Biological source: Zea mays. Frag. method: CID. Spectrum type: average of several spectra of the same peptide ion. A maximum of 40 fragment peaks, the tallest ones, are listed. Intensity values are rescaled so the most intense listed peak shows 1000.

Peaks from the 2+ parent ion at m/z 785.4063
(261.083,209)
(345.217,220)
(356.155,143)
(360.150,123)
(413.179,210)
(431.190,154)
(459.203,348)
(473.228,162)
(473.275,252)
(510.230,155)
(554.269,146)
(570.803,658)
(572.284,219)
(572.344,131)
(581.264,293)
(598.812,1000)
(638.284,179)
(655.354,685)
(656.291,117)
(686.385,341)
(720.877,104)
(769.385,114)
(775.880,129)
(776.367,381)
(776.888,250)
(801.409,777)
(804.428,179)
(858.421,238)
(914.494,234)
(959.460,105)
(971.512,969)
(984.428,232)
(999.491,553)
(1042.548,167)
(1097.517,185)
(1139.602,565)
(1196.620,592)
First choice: EMLGPAGLDNVQGLR (confidence 0.99)
Mods: none
Backbone bonds with an ion: 12 of 14
Residues whose order the peaks leave open: G13-R15
Identified fragments: 345.217 [y3], 473.275 [y4], 572.344 [y5], 686.385 [y6], 801.409 [y7], 914.494 [y8], 971.512 [y9], 1042.548 [y10], 1139.602 [y11], 1196.620 [y12], 598.812 [y12^2], 655.354 [y13^2], 720.877 [y14^2], 261.083 [b2], 431.190 [b4], 656.291 [b7], 769.385 [b8], 1097.517 [b11], 356.155 [b3-H2O], 413.179 [b4-H2O], 510.230 [b5-H2O], 581.264 [b6-H2O], 638.284 [b7-H2O], 776.888 [precursor-NH3^2]